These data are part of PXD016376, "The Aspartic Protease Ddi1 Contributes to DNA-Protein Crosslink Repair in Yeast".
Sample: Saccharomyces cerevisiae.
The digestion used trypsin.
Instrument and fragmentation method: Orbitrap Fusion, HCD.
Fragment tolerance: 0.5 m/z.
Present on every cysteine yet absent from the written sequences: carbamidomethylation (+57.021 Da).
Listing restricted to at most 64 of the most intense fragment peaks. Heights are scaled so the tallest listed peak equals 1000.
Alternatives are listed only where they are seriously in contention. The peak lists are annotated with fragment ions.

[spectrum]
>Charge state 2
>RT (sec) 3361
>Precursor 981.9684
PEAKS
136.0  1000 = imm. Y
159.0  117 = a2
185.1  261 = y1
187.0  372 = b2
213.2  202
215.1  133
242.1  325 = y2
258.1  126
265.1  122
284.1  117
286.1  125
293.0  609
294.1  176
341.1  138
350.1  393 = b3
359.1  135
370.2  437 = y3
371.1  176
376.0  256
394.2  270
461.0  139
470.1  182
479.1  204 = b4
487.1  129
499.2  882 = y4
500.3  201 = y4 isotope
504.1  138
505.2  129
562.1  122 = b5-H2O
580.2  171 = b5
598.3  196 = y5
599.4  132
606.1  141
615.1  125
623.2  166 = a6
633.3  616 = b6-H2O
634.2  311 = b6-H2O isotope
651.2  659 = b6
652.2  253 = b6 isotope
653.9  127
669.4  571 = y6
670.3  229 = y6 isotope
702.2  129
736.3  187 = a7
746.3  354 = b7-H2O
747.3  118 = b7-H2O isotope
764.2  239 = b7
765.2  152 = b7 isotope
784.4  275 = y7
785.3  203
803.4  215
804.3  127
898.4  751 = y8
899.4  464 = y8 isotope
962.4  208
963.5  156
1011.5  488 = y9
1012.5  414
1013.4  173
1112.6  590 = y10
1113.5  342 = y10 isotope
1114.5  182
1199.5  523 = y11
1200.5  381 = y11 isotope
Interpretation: GEYETAISTLNDAVEQGR(+10.01) - 0.99
Modifications: a heavy SILAC label on R18 | Calculated monoisotopic mass: 1961.9206 Da | Precursor mass error: +0.8 ppm | Intensity explained: 69% | Backbone bonds with an ion: 16 of 17 | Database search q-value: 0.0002 | Protein: Heat shock protein STI1 (STI1, P15705) | Location: 309-326 | Taxon: Saccharomyces cerevisiae | Observed mass: 1961.922 Da | Residues the ladder does not order: G1-E2